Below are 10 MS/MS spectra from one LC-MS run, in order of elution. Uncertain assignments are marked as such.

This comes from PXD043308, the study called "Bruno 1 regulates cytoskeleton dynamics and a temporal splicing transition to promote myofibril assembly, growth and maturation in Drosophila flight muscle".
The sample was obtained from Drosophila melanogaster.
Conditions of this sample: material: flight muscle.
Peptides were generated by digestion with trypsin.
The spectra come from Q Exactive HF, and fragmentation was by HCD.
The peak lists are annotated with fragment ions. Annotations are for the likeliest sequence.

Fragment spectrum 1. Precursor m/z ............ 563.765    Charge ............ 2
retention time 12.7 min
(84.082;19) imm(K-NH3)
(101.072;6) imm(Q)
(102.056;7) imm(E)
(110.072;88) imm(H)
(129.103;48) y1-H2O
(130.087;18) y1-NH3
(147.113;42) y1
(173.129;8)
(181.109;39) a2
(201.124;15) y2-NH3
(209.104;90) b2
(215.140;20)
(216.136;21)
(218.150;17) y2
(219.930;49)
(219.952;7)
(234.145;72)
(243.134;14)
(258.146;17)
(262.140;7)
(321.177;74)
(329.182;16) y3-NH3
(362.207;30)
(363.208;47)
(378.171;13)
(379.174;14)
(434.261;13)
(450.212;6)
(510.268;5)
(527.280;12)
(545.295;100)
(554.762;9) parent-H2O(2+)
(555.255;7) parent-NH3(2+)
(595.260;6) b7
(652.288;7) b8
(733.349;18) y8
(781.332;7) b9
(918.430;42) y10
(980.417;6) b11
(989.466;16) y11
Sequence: HAGQSGGGEQAK - 0.99
Measured neutral mass: 1125.515 Da

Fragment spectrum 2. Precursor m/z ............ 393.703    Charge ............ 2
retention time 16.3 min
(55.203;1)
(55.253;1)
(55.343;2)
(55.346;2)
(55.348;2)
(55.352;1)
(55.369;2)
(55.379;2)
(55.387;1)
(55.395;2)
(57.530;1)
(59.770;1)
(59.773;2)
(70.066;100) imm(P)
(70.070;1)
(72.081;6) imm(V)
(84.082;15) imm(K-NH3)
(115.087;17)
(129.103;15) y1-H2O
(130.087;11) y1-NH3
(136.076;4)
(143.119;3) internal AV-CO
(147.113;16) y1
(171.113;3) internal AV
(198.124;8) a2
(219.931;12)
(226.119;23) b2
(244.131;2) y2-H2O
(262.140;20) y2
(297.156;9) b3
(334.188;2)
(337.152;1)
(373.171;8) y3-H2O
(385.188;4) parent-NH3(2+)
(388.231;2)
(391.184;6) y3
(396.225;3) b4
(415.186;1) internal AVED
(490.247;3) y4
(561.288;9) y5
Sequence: PQAVEDK - 0.98
Measured neutral mass: 785.391 Da

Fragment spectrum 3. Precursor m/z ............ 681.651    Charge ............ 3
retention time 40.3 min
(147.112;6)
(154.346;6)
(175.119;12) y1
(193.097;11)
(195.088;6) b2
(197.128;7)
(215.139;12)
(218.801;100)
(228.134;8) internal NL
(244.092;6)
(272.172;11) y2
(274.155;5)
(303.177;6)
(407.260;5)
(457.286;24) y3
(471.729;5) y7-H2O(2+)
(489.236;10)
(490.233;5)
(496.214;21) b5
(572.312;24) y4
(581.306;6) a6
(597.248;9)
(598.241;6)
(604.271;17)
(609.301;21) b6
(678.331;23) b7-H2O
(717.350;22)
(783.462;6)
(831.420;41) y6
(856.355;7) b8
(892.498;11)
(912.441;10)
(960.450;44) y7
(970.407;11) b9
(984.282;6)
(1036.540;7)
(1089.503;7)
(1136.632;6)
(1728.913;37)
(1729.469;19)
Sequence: HGTAEISC[Carbamidomethyl]NLEC[Carbamidomethyl]VDK[Carbamidomethyl]PR - 0.75
Measured neutral mass: 2041.931 Da

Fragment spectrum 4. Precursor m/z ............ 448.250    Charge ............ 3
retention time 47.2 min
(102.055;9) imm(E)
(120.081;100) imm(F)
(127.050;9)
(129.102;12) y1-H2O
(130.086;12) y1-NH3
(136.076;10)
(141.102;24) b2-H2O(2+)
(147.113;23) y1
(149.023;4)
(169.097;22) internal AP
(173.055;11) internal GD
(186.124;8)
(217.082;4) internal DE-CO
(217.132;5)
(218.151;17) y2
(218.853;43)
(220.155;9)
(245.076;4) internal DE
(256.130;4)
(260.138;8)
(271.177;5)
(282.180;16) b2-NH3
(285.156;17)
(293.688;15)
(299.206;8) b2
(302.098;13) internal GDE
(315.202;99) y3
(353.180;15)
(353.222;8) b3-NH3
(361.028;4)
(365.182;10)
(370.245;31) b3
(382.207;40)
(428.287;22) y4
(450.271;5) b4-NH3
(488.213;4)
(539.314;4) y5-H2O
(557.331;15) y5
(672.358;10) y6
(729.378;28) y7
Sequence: LK[Carbamidomethyl]APFGDELPAK - 0.55; [Carbamidomethyl]-LKAPFGDELPAK - 0.20
The fragments leave the site open.
Measured neutral mass: 1341.728 Da

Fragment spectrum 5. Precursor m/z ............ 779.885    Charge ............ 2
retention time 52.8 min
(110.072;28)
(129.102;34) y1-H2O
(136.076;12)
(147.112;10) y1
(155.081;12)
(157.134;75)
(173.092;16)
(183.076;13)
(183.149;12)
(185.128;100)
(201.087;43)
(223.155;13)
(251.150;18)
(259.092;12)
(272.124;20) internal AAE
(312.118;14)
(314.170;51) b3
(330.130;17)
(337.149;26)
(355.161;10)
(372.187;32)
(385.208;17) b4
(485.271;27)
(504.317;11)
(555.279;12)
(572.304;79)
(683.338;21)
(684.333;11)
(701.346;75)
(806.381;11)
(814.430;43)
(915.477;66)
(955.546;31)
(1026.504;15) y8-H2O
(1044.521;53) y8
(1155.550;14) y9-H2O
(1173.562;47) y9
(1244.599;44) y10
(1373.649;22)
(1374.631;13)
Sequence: ELAAEVKNFM[Oxidation]DFK picked at isotope +1 - 0.50; EALAEVKNFM[Oxidation]DFK picked at isotope +1 - 0.15
Two adjacent residues could be the other way round.
Measured neutral mass: 1557.755 Da (M+1 peak)

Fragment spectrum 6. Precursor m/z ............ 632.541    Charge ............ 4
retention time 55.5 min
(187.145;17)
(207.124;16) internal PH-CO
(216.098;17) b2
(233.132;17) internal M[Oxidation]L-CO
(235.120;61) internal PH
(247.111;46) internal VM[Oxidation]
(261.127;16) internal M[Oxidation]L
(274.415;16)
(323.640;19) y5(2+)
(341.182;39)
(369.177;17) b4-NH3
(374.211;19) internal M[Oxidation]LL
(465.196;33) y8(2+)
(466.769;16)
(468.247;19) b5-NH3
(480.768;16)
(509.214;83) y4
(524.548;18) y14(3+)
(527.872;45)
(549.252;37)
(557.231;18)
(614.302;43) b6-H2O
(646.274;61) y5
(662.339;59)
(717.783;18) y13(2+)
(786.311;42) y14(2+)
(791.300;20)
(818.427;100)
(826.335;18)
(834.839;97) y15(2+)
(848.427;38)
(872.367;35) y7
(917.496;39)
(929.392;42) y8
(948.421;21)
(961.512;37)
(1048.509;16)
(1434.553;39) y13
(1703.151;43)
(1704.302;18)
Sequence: QSGLVM[Oxidation]LLPHGMEGMGPEHSSC[Carbamidomethyl]R picked at isotope +1 - 0.90
Measured neutral mass: 2526.135 Da (M+1 peak)

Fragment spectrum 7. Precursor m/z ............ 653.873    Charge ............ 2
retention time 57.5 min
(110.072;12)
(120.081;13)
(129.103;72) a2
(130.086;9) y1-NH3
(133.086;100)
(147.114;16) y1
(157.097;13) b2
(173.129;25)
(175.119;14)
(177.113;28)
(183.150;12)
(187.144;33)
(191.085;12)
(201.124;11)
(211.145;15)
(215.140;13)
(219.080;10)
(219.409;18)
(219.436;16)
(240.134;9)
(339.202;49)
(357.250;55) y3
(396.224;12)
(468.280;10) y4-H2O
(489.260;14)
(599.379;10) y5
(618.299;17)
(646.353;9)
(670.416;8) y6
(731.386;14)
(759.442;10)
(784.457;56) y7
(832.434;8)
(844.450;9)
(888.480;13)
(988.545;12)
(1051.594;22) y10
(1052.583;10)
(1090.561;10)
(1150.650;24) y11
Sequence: GVVD[Dehydrated]AVNALEPIK - 0.85
Measured neutral mass: 1305.731 Da

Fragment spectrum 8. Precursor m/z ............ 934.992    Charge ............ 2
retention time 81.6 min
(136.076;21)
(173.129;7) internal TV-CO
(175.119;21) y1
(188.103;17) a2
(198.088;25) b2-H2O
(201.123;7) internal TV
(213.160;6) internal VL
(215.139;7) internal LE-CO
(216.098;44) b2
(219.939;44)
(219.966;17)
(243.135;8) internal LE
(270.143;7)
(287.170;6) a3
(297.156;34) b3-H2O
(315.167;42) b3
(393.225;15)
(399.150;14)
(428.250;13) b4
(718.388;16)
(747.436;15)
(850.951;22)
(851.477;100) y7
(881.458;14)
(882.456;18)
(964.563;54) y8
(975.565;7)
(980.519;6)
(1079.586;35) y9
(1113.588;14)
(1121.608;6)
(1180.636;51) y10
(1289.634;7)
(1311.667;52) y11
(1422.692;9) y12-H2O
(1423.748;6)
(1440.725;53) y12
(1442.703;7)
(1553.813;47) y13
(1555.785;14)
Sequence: NTVLEMTDLPTFAFLR picked at isotope +1 - 0.99
Measured neutral mass: 1867.969 Da (M+1 peak)

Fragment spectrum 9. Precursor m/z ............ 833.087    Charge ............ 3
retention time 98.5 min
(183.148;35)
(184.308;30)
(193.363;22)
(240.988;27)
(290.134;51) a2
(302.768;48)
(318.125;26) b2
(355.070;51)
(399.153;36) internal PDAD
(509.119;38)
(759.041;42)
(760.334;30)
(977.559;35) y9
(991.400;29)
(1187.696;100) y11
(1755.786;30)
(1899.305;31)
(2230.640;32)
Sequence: WMPDADFGTWTPLTEVAGLFLK picked at isotope +2 - 0.60
Measured neutral mass: 2496.239 Da (M+2 peak)

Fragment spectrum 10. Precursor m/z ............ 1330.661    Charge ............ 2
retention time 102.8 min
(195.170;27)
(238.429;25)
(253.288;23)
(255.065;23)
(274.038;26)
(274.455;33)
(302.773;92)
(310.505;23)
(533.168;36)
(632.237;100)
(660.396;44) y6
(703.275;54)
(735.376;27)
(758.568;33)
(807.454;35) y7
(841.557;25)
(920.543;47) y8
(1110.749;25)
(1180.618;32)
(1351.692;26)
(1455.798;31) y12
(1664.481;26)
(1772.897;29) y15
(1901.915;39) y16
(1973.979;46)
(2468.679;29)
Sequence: GSVSEQVAEAMDYLC[Carbamidomethyl]VLFGTEILK picked at isotope +1 - 0.90
Measured neutral mass: 2659.307 Da (M+1 peak)